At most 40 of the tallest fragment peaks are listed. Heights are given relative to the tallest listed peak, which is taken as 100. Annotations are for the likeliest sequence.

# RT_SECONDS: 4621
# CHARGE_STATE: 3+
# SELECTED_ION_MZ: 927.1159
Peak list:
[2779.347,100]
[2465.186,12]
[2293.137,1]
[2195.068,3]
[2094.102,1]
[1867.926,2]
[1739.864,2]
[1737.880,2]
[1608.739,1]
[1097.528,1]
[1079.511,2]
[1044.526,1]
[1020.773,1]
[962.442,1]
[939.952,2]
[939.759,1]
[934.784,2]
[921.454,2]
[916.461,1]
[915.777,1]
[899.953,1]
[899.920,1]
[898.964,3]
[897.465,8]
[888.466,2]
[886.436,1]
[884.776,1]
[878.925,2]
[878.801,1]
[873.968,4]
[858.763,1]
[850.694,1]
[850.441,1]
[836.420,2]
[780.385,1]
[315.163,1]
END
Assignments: parent = 2779.347; y22 = 2465.186; parent-NH3³⁺ = 921.454; y20 = 2293.137; y19²⁺ = 1097.528; b3 = 315.163
Interpretation: NSIGDVNDDLFNAFC(+57.02)EDLAVRPGIK
Match confidence: weak
Other contenders: none close

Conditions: The sample under study is from Cuniculiplasma divulgatum. Sample conditions: strain: S5 (JCM 30642T); material: cells; medium: modified DSMZ medium 88. Proteins were cut into peptides with trypsin.